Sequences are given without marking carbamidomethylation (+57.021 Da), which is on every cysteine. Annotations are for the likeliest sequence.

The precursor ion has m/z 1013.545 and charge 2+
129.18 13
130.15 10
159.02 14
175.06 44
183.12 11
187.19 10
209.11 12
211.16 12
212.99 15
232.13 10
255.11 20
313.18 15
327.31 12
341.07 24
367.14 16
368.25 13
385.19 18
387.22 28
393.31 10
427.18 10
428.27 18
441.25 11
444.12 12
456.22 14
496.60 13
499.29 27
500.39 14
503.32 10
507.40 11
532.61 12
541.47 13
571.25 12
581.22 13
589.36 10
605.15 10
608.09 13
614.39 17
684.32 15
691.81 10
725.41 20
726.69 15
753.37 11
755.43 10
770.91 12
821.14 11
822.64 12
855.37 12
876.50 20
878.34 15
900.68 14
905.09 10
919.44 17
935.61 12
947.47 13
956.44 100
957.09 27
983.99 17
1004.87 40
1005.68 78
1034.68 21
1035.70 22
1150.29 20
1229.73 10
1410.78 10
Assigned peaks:
175.06  y(1) +R
385.19  y(3) +PL
499.29  y(4) +N
725.41  y(6) +PE
1034.68  y(9) +PVI
878.34  y(17)^2+
956.44  y(18)^2+ +R
387.22  b(3) +DRD
444.12  b(4) +G
614.39  b(6) +GL
855.37  b(9) +LAG
255.11  b(2)-NH3
427.18  b(4)-NH3
1004.87  parent-H2O^2+
Best match: DRDGGLLAGHPVIPENPLR (99%)
Formula: C88H144N28O27; Calculated monoisotopic mass: 2025.0756 Da; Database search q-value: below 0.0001; Species: Mycolicibacterium smegmatis

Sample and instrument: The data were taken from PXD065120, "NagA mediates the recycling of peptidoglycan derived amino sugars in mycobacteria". Sample: Mycolicibacterium smegmatis. Sample details: material: whole cells; medium: Middlebrook 7H9; time: mid-exponential phase (OD600 0.8); genotype: wild type. Protease for the digest: trypsin. Spectra were acquired on Orbitrap Fusion. Fragment tolerance: 0.5 m/z.